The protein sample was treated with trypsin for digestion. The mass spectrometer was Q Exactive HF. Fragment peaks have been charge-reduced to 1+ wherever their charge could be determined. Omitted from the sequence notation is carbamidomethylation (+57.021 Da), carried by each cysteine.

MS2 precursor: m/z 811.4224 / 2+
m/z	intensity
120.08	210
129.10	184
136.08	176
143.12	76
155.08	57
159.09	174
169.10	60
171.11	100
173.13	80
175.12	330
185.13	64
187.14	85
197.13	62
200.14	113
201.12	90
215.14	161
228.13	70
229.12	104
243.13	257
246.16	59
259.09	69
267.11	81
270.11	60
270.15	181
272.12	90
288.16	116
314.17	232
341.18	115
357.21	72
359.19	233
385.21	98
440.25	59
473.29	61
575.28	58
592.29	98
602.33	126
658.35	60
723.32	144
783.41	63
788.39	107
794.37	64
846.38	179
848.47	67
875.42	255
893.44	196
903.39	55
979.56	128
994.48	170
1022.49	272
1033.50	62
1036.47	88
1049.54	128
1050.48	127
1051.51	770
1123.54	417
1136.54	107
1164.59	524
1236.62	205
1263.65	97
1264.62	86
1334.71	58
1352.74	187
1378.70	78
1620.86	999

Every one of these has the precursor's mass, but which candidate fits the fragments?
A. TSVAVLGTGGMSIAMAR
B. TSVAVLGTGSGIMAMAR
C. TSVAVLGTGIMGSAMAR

Pick C, TSVAVLGTGIMGSAMAR. Matched b and y ion counts: 10 for A, 10 for B and 12 for C.

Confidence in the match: very strong, 99%
Fragment assignments: 1051.51 [y11], 1164.59 [y12], 175.12 [y1], 875.42 [y9-H2O], 359.19 [b4], 893.44 [y9], 270.15 [b3-H2O], 994.48 [y10], 723.32 [y7], 288.16 [b3], 341.18 [b4-H2O], 592.29 [y6], 1263.65 [y13], 357.21 [int(SVAV)], 1033.50 [y11-H2O], 246.16 [y2], 440.25 [b5-H2O], 1334.71 [y14]